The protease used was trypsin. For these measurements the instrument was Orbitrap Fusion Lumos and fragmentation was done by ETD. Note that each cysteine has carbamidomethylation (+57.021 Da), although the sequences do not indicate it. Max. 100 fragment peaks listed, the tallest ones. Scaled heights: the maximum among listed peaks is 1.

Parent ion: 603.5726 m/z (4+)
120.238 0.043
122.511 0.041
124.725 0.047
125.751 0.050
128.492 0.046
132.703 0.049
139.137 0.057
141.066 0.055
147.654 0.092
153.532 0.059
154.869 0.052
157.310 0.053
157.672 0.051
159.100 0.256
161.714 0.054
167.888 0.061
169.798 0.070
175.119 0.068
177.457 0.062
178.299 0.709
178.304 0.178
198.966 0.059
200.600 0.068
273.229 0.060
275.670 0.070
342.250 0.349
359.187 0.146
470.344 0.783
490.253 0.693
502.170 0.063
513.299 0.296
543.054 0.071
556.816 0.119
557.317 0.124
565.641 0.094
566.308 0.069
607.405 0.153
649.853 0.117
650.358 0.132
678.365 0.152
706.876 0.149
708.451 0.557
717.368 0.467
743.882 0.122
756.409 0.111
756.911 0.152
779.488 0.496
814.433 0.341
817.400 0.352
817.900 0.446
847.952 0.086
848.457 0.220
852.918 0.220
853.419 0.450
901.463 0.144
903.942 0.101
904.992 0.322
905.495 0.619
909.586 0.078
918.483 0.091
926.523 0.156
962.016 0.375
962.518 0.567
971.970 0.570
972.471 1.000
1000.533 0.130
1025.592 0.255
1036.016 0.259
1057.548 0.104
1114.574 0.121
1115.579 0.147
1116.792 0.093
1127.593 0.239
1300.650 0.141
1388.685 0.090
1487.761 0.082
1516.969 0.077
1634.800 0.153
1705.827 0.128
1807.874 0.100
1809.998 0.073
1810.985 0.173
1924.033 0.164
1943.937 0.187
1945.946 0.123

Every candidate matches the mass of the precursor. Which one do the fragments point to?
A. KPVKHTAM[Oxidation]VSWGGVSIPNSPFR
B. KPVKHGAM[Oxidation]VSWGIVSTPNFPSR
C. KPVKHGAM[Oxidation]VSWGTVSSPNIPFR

KPVKHTAM[Oxidation]VSWGGVSIPNSPFR, candidate A. The counts of c and z ions that match are 29 for A, 10 for B and 12 for C.

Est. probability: 99%
Fragment assignments: 972.471 z18++ iso1, 470.344 c4, 490.253 z4, 905.495 c17++ iso1, 971.970 z18++, 962.518 c18++ iso1, 708.451 c6, 779.488 c7, 717.368 y6, 817.900 z15++ iso1, 962.016 c18++, 817.400 z15++, 342.250 c3, 814.433 z7, 904.992 c17++, 513.299 c9++, 1036.016 z19++, 159.100 z1, 1025.592 c9, 1127.593 c21++, 852.918 z16++, 1943.937 z18+H, 926.523 c8, 607.405 c5, 1634.800 z15+H, 678.365 c12++, 756.911 c14++ iso1, 706.876 c13++, 1115.579 z11+H, 901.463 z8, 1300.650 z12, 650.358 c11++ iso1, 1000.533 z9, 1705.827 z16+H, 557.317 c10++ iso1, 743.882 z14++, 1114.574 z11, 556.816 c10++, 649.853 c11++, 756.409 c14++, 1057.548 z10, 1487.761 z14+H, 175.119 y1